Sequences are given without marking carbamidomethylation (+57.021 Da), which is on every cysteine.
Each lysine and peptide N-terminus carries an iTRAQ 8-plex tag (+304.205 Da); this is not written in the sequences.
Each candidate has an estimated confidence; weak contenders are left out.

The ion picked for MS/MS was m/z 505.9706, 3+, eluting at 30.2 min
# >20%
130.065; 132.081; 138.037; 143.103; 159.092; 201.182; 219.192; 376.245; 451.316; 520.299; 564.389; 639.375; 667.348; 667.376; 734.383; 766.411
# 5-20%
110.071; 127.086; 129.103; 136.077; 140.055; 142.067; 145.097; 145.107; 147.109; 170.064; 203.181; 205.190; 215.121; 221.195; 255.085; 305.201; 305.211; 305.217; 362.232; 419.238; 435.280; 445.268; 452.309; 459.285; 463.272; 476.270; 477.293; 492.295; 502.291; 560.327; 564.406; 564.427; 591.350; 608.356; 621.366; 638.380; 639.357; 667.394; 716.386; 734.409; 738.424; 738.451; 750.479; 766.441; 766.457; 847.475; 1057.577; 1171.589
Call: GTGFVWLK
Probability: 99%
Alternative assignments: none close
Molecular formula: C59[13C]14H114N16[15N]2O16
Monoisotopic mass: 1514.9071 Da
Precursor error: -11.3 ppm
Share of listed intensity explained: 39%
Cleavages seen: 7 of 7
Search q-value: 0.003
Measured neutral mass: 1514.890 Da
Residues whose order the peaks leave open: none
Labelled peaks: 159.092 is Imm-W; 451.316 is y1; 520.299 is b3; 667.376 is b4; 639.375 is a4; 564.406 is y2; 362.232 is b1; 766.441 is b5; 463.272 is b2; 305.211 is whole tag; 445.268 is b2-H2O; 738.451 is a5; 750.479 is y3; 492.295 is a3; 435.280 is a2; 502.291 is b3-H2O

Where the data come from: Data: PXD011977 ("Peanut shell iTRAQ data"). Sample: Arachis hypogaea. Sample details: run type: fraction series; material: shell; extract: high-pH reversed-phase peptide fraction; itraq channels: mixed treatment conditions. Digest: trypsin. The instrument in this experiment was TripleTOF 5600.